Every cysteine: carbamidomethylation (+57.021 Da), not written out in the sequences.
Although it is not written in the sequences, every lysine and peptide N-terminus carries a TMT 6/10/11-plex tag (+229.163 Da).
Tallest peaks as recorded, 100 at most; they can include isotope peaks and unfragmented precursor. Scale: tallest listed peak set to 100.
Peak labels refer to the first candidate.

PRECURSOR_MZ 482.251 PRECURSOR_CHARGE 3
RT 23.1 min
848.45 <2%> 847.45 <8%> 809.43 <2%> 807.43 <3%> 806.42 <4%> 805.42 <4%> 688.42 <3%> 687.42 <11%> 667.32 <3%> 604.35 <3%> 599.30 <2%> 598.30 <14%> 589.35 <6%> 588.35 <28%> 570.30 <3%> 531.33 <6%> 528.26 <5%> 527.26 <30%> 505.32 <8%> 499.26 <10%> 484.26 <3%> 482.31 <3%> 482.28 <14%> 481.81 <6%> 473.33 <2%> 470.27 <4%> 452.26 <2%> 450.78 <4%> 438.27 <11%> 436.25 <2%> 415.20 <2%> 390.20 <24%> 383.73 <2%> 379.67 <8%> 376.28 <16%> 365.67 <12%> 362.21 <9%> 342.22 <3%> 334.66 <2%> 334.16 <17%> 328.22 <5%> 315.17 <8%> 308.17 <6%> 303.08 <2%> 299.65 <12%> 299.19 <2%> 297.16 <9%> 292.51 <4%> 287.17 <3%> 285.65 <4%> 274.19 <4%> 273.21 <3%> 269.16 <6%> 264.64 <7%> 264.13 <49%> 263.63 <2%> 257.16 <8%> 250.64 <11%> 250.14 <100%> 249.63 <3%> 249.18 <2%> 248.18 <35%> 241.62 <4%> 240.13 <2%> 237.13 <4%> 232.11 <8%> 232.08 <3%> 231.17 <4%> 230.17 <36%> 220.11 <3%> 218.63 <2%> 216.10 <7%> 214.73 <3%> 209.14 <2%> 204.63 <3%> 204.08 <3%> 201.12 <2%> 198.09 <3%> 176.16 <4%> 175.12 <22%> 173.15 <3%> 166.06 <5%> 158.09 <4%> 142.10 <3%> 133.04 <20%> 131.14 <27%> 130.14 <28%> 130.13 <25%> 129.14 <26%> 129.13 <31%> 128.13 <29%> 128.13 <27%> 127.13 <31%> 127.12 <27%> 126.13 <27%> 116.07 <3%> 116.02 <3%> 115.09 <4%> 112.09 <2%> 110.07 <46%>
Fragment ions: y(1) +R at 175.12, y(2) +V at 274.19, y(5) +GTV at 531.33, y(6) +G at 588.35, y(7) +V at 687.42, y(8) +C at 847.45, b(1) +C at 390.20, b(2) +H at 527.26, b(2)++ at 264.13, b(3) +A at 598.30, b(3)++ at 299.65, b(4)++ +C at 379.67, y(1)-NH3 at 158.09, y(2)-NH3 at 257.16, a(1) at 362.21, a(2) at 499.26, a(3) at 570.30, int(GGT-H2O) at 198.09, int(GGT) at 216.10, int(VGGT) at 315.17, H immonium at 110.07, R-NH3 immonium at 112.09, C(cam) immonium at 133.04, whole tag at 230.17, tag reporter at 126.13, tag reporter at 127.12, tag reporter at 127.13, tag reporter at 128.13, tag reporter at 128.13, tag reporter at 129.13, tag reporter at 129.14, tag reporter at 130.13, tag reporter at 130.14, tag reporter at 131.14, whole tag 13C at 231.17, b(2)++ 13C at 264.64, b(2) 13C at 528.26, y(6) 13C at 589.35, b(3) 13C at 599.30, y(7) 13C at 688.42, y(8) 13C at 848.45
Top hit: CHACVGGTVVR
Posterior probability: 99%
Molecular formula: C56[13C]4H102N19[15N]O17S2
Calculated mass: 1443.7278 Da
Intensity explained: 63%
Bonds covered: 8 of 10
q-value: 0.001
Source protein: RNA helicase (Q2PZH3)
Species: Plasmodium falciparum

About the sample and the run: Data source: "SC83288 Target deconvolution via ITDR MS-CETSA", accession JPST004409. The sample material stems from Plasmodium falciparum. Sample conditions: run type: fraction series; material: live cells; treatment: SC83288 dose series and vehicle (DMSO); thermal challenge temperature: 37 °C; TMT channels: 10-point SC83288 concentration range and DMSO; fraction: 8. The protease here was trypsin. Instrument: Q Exactive, HCD.